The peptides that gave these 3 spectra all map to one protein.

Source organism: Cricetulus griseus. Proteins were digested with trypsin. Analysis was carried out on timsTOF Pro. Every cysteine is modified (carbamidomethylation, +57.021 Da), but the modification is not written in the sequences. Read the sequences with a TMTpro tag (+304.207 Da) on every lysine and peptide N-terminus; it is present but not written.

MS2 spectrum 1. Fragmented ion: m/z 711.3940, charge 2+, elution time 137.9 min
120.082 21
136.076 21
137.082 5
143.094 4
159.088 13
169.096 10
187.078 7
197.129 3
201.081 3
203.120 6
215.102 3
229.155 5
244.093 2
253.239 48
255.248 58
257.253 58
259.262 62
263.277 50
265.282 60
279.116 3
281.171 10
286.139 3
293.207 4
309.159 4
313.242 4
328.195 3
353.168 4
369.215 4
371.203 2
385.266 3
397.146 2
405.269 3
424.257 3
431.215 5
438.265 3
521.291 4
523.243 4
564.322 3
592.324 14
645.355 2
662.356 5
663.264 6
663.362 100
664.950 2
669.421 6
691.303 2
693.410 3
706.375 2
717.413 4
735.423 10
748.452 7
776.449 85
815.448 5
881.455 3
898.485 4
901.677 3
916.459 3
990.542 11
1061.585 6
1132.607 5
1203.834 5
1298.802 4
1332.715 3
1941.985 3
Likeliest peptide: TGEAIVDAALSA
Match probability: 0.98
Labelled peaks: 286.139 int VDA, 564.322 a(3), 592.324 b(3), 645.355 b(4)-H2O, 663.362 b(4), 748.452 a(5), 776.449 b(5), 990.542 b(7), 1061.585 b(8), 1132.607 b(9), 1332.715 b(11)

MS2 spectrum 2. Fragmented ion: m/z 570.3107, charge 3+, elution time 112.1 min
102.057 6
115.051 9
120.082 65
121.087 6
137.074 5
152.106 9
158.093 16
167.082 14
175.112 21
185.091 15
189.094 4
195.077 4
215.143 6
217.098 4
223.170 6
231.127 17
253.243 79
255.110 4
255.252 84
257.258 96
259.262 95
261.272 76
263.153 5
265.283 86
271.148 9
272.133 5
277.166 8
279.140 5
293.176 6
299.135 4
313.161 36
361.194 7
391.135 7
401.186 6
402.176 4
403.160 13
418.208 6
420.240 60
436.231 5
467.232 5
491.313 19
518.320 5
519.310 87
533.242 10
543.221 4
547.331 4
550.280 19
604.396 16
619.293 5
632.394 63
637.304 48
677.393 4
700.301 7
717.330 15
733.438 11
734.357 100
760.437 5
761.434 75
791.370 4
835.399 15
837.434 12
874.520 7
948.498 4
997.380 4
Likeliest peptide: DVIELTPSNFNR
Match probability: 0.99
Labelled peaks: 120.082 imm(F), 121.087 imm(F) isotope, 158.093 y(1)-NH3, 167.082 int PS-H2O, 185.091 int PS, 272.133 y(2)-NH3, 299.135 int PSN, 418.208 y(7)++, 420.240 b(1), 436.231 y(3), 491.313 a(2), 519.310 b(2), 533.242 y(4)-NH3, 550.280 y(4), 604.396 a(3), 619.293 y(5)-H2O, 632.394 b(3), 637.304 y(5), 717.330 y(6)-NH3, 733.438 a(4), 734.357 y(6), 761.434 b(4), 835.399 y(7), 874.520 b(5), 948.498 y(8)

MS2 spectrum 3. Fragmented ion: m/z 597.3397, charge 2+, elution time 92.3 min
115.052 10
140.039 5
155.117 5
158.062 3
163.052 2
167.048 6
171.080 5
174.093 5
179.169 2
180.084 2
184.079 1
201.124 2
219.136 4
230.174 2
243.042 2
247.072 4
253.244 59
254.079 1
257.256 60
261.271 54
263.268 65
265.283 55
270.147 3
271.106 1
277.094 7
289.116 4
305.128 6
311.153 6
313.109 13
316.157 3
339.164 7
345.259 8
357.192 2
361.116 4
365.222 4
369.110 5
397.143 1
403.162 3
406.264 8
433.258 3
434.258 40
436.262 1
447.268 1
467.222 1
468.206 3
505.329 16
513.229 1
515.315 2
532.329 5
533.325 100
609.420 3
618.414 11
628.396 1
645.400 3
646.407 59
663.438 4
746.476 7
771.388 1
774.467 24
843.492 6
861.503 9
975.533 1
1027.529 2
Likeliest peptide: EVIQSNSL
Match probability: 0.98
Labelled peaks: 201.124 y(2)-H2O, 219.136 y(2), 271.106 int SNS-H2O, 289.116 int SNS, 406.264 a(1), 434.258 b(1), 505.329 a(2), 515.315 b(2)-H2O, 533.325 b(2), 618.414 a(3), 628.396 b(3)-H2O, 646.407 b(3), 746.476 a(4), 774.467 b(4), 843.492 b(5)-H2O, 861.503 b(5), 975.533 b(6)

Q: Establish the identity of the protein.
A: Protein disulfide-isomerase A6 (Pdia6, A0A8C2MCQ6).

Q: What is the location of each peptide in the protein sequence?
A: DVIELTPSNFNR (31-42), EVIQSNSL (43-50), TGEAIVDAALSA (124-135).

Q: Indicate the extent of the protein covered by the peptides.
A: Residue count: 32 covered of 445 total (7%).